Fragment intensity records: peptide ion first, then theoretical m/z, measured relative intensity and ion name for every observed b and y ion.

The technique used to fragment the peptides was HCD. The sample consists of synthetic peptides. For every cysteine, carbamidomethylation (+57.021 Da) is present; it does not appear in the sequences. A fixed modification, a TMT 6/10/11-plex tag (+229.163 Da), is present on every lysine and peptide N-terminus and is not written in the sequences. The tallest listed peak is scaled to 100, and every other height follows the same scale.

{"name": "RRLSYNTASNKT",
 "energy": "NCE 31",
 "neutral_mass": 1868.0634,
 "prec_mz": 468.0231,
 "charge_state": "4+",
 "mz_values": [120.066, 340.536, 374.219, 397.898, 426.909, 453.280, 464.923, 477.323, 510.301, 560.825, 584.009, 591.366, 596.343, 639.859, 678.398, 696.881, 749.435],
 "intensity_values": [24, 24, 58, 21, 8, 3, 7, 68, 64, 72, 63, 47, 49, 29, 100, 14, 7],
 "ion": ["y_1", "b_6+++", "b_7+++", "b_8+++", "b_9+++", "b_5++", "b_10+++", "y_2", "b_6++", "b_7++", "b_11+++", "y_3", "b_8++", "b_9++", "y_4", "b_10++", "y_5"]}

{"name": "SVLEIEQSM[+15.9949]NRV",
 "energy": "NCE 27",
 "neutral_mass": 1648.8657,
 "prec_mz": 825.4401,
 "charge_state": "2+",
 "mz_values": [317.202, 388.230, 416.271, 529.355, 622.298, 658.397, 750.356, 766.901, 771.481, 879.399, 900.524, 992.483, 1028.583, 1115.615, 1234.610, 1333.678],
 "intensity_values": [53, 31, 83, 57, 23, 100, 64, 77, 76, 39, 84, 39, 37, 14, 37, 15],
 "ion": ["b_1", "y_3", "b_2", "b_3", "y_5", "b_4", "y_6", "b_11++", "b_5", "y_7", "b_6", "y_8", "b_7", "b_8", "y_10", "y_11"]}

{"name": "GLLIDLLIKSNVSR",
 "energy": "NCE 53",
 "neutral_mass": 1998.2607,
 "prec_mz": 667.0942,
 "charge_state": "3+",
 "mz_values": [175.119, 262.151, 287.192, 361.219, 400.276, 460.280, 475.262, 513.360, 562.294, 626.444, 629.906, 741.471, 854.555, 919.552, 967.639, 1032.636, 1145.720, 1258.804],
 "intensity_values": [52, 10, 74, 7, 93, 1, 5, 80, 12, 15, 2, 100, 17, 4, 6, 2, 2, 2],
 "ion": ["y_1", "y_2", "b_1", "y_3", "b_2", "y_6++", "y_4", "b_3", "y_5", "b_4", "y_9++", "b_5", "b_6", "y_6", "b_7", "y_7", "y_8", "y_9"]}

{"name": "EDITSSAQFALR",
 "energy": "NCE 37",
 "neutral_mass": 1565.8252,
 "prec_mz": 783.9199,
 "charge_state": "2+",
 "mz_values": [175.119, 288.203, 359.213, 474.240, 506.309, 587.324, 634.367, 688.371, 705.404, 775.404, 792.436, 862.436, 879.468, 933.473, 980.516, 1061.531, 1093.600, 1208.627, 1279.637, 1392.721],
 "intensity_values": [62, 6, 25, 100, 7, 22, 4, 18, 6, 23, 7, 16, 14, 19, 22, 27, 37, 24, 7, 7],
 "ion": ["y_1", "y_2", "b_1", "b_2", "y_4", "b_3", "y_5", "b_4", "y_6", "b_5", "y_7", "b_6", "y_8", "b_7", "y_9", "b_8", "y_10", "y_11", "b_10", "b_11"]}

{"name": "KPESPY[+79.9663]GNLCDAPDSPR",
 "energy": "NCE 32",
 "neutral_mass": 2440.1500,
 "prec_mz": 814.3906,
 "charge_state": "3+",
 "mz_values": [175.119, 272.172, 294.218, 342.744, 359.204, 407.265, 450.781, 459.193, 474.231, 499.308, 571.283, 587.428, 620.823, 642.321, 649.333, 706.355, 757.348, 762.897, 771.308, 813.523, 842.912, 900.426, 917.378, 927.872, 935.944, 1030.462, 1041.984, 1085.500, 1134.026, 1144.505, 1201.527, 1541.609, 1628.641, 1854.736],
 "intensity_values": [7, 10, 32, 2, 68, 48, 100, 2, 2, 2, 19, 35, 8, 77, 6, 21, 10, 18, 16, 7, 6, 49, 13, 6, 13, 6, 14, 1, 4, 8, 4, 13, 4, 3],
 "ion": ["y_1", "y_2", "b_1++", "b_2++", "y_3", "b_3++", "b_4++", "y_8++", "y_4", "b_5++", "y_5", "b_1", "b_6++", "y_6", "b_7++", "b_8++", "y_7", "b_9++", "y_13++", "b_3", "b_10++", "b_11++", "y_8", "y_16++", "b_12++", "y_9", "b_14++", "b_15++", "b_16++", "y_10", "y_11", "y_13", "y_14", "y_16"]}

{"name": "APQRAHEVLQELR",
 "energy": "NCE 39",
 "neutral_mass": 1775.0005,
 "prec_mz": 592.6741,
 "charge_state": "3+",
 "mz_values": [175.119, 288.203, 301.207, 341.714, 417.246, 445.762, 510.283, 526.319, 545.304, 559.817, 616.359, 658.388, 680.388, 682.420, 738.408, 744.910, 757.457, 886.499, 1023.558, 1094.595],
 "intensity_values": [100, 54, 37, 9, 4, 19, 35, 9, 15, 27, 26, 21, 13, 4, 12, 6, 22, 20, 17, 16],
 "ion": ["y_1", "y_2", "b_1", "b_4++", "y_3", "b_6++", "b_7++", "b_3", "y_4", "b_8++", "b_9++", "y_5", "b_10++", "b_4", "y_12++", "b_11++", "y_6", "y_7", "y_8", "y_9"]}

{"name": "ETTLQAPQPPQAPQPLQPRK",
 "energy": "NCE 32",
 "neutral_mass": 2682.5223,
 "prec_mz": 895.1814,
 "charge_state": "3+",
 "mz_values": [315.218, 359.213, 376.276, 379.248, 460.260, 484.316, 561.308, 596.872, 629.430, 632.390, 674.392, 696.420, 744.946, 793.472, 802.451, 857.502, 873.488, 906.028, 941.547, 967.625, 970.541, 1098.599, 1163.166, 1192.736, 1488.885, 1585.938],
 "intensity_values": [2, 5, 3, 2, 3, 6, 7, 20, 4, 6, 13, 2, 7, 100, 28, 1, 50, 22, 7, 8, 2, 28, 1, 17, 4, 5],
 "ion": ["y_3++", "b_1", "y_1", "y_4++", "b_2", "y_6++", "b_3", "y_8++", "y_3", "y_9++", "b_4", "y_10++", "y_11++", "y_12++", "b_5", "y_13++", "b_6", "y_14++", "y_15++", "y_6", "b_7", "b_8", "y_19++", "y_8", "y_11", "y_12"]}

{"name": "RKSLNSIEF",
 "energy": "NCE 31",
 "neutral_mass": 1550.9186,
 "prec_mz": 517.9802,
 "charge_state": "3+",
 "mz_values": [166.086, 295.129, 415.784, 472.326, 529.348, 572.864, 629.406, 693.927, 1144.720],
 "intensity_values": [38, 2, 1, 4, 14, 75, 56, 100, 1],
 "ion": ["y_1", "y_2", "b_3++", "b_4++", "b_5++", "b_6++", "b_7++", "b_8++", "b_6"]}

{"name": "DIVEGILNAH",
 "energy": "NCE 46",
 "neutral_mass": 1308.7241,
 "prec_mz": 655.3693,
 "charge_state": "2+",
 "mz_values": [156.077, 227.114, 341.157, 345.197, 454.241, 458.281, 557.350, 686.392, 743.414, 856.498, 969.582, 1083.625],
 "intensity_values": [100, 17, 5, 49, 2, 42, 31, 24, 73, 20, 3, 1],
 "ion": ["y_1", "y_2", "y_3", "b_1", "y_4", "b_2", "b_3", "b_4", "b_5", "b_6", "b_7", "b_8"]}

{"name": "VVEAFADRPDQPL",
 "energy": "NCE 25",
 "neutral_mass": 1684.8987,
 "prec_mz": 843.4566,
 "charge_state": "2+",
 "mz_values": [132.102, 229.155, 329.239, 357.213, 428.307, 557.350, 559.314, 569.293, 628.387, 665.354, 725.394, 729.383, 775.455, 840.421, 911.458, 961.519, 1058.526, 1117.620, 1129.564, 1258.606, 1329.700, 1357.675],
 "intensity_values": [3, 31, 59, 11, 23, 27, 12, 8, 16, 100, 34, 19, 8, 2, 6, 19, 3, 2, 5, 3, 3, 5],
 "ion": ["y_1", "y_2", "b_1", "y_3", "b_2", "b_3", "b_8++", "y_5", "b_4", "b_10++", "y_6", "b_11++", "b_5", "y_7", "y_8", "b_7", "y_9", "b_8", "y_10", "y_11", "b_10", "y_12"]}

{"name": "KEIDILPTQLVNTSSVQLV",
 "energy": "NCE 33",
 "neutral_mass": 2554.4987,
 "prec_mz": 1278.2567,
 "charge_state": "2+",
 "mz_values": [118.086, 231.170, 359.229, 587.428, 716.471, 748.958, 805.500, 829.555, 847.452, 855.034, 912.056, 944.582, 962.580, 1006.096, 1049.612, 1057.666, 1099.146, 1163.175, 1170.750, 1219.717, 1267.803, 1368.850, 1385.763, 1496.909, 1609.993, 1709.061, 1823.104],
 "intensity_values": [3, 1, 7, 6, 6, 44, 77, 8, 2, 57, 32, 41, 22, 10, 8, 35, 9, 22, 100, 5, 2, 6, 2, 9, 9, 9, 1],
 "ion": ["y_1", "y_2", "y_3", "b_1", "b_2", "b_9++", "b_10++", "b_3", "y_8", "b_11++", "b_12++", "b_4", "b_13++", "b_14++", "b_15++", "b_5", "b_16++", "b_17++", "b_6", "b_18++", "b_7", "b_8", "y_13", "b_9", "b_10", "b_11", "b_12"]}

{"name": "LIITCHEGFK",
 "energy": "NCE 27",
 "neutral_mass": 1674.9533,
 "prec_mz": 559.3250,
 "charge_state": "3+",
 "mz_values": [262.176, 343.254, 376.276, 423.737, 456.338, 484.283, 503.753, 523.344, 548.805, 554.276, 569.422, 577.315, 580.366, 610.818, 650.850, 667.360, 670.470, 709.408, 830.501, 846.467],
 "intensity_values": [2, 2, 23, 27, 4, 38, 7, 13, 100, 3, 8, 18, 92, 3, 8, 2, 13, 45, 27, 6],
 "ion": ["y_2++", "b_1", "y_1", "y_5++", "b_2", "b_6++", "y_6++", "y_2", "b_7++", "y_7++", "b_3", "b_8++", "y_3", "y_8++", "b_9++", "y_9++", "b_4", "y_4", "b_5", "y_5"]}

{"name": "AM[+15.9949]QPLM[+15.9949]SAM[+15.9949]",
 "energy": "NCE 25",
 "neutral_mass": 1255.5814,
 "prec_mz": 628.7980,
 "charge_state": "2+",
 "mz_values": [166.053, 237.090, 324.122, 471.158, 576.301, 681.295, 786.438, 933.474, 1020.506, 1091.543],
 "intensity_values": [100, 36, 53, 16, 53, 12, 63, 54, 19, 36],
 "ion": ["y_1", "y_2", "y_3", "y_4", "b_3", "y_6", "b_5", "b_6", "b_7", "b_8"]}

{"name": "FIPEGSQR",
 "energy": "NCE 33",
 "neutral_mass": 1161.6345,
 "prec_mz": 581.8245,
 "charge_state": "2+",
 "mz_values": [175.119, 303.178, 377.239, 447.231, 490.323, 673.326, 716.418, 773.440, 786.410, 860.472, 988.530],
 "intensity_values": [38, 3, 76, 61, 100, 91, 41, 15, 33, 15, 14],
 "ion": ["y_1", "y_2", "b_1", "y_4", "b_2", "y_6", "b_4", "b_5", "y_7", "b_6", "b_7"]}